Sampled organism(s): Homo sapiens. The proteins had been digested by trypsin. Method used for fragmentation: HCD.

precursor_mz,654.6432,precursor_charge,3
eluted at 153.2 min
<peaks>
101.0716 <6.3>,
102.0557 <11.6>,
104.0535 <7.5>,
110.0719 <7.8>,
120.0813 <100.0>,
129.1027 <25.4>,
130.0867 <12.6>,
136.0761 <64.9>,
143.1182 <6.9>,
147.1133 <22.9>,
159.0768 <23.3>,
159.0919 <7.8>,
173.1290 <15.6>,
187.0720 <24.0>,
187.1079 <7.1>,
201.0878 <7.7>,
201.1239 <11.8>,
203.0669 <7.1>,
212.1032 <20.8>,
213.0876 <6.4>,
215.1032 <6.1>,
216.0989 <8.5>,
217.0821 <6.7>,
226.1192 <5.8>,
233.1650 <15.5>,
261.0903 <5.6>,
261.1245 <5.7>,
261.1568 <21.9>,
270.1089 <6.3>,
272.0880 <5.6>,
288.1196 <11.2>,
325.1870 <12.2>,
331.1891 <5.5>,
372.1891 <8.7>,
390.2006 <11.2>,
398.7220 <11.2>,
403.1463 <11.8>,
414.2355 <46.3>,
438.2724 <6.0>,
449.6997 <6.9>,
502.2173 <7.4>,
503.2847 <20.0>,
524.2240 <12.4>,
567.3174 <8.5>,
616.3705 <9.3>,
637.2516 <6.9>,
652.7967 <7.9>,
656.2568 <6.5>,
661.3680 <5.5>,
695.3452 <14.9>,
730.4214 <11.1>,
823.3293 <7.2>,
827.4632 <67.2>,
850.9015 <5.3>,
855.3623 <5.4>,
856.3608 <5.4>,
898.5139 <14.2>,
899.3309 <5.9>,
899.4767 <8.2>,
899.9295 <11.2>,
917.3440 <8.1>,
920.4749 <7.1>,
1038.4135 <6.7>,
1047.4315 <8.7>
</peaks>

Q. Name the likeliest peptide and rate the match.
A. DATN[Deamidated]VGDEGGFAPNILENK (prob. 99%)

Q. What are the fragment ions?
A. 102.0557: imm(E); 120.0813: imm(F); 129.1027: y1-H2O; 130.0867: y1-NH3; 147.1133: y1; 159.0768: a2; 187.0720: b2; 187.1079: int. N[Deamidated]V-CO; 212.1032: int. PN; 215.1032: int. N[Deamidated]V; 217.0821: int. TN[Deamidated]; 261.1568: y2; 270.1089: b3-H2O; 288.1196: b3; 325.1870: int. PNI; 372.1891: y3-H2O; 390.2006: y3; 403.1463: b4; 414.2355: y7(2+); 438.2724: int. PNIL; 502.2173: b5; 503.2847: y4; 567.3174: int. PNILE; 616.3705: y5; 656.2568: b7-H2O; 730.4214: y6; 827.4632: y7; 898.5139: y8; 899.3309: b10-H2O; 917.3440: b10

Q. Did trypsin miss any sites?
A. The peptide contains none.

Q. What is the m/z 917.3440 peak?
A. The signal at m/z 917.3440 corresponds to b10, namely the first 10 residues (DATNVGDEGG), charge 1+.

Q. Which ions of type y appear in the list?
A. y1, y2, y3, y4, y5, y6, y7 and y8.

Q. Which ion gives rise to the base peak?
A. Ion: imm(F). m/z: 120.0813. Corresponds to the immonium ion of phenylalanine.